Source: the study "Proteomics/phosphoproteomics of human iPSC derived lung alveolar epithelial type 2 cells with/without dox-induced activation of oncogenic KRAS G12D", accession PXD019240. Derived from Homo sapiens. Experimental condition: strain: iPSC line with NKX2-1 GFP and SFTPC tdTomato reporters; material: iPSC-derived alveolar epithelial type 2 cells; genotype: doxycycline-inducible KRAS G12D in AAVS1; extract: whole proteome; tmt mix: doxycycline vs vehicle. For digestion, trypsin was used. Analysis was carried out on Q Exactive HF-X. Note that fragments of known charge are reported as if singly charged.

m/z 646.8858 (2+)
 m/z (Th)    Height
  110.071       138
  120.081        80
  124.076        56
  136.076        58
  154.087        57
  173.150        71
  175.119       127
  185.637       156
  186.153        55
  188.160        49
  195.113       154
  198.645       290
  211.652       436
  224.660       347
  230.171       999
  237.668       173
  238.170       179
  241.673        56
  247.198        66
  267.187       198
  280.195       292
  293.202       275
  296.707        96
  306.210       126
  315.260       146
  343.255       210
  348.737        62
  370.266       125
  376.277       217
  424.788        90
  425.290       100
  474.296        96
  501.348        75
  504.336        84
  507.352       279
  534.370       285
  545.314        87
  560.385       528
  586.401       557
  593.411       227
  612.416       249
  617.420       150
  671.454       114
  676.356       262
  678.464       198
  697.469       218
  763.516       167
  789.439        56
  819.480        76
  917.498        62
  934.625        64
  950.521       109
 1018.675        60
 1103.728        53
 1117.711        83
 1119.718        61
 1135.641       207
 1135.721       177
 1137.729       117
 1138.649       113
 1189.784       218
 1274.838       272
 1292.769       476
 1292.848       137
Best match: (+229.16)-LMSDLQK(+229.16)
Estimated probability: 0.90
Mods: a TMT 6/10/11-plex tag on the N-terminus and a TMT 6/10/11-plex tag on K7; Chemical formula: C51[13C]8H103N11[15N]2O16S; Calculated monoisotopic mass: 1291.7576 Da; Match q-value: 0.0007; Organism: Homo sapiens; Observed mass: 1291.757 Da
Fragment ions:
230.171 intact tag
315.260 a1
343.255 b1
376.277 y1
474.296 b2
504.336 y2
617.420 y3
676.356 b4
789.439 b5
819.480 y5
917.498 b6
950.521 y6
1292.769 precursor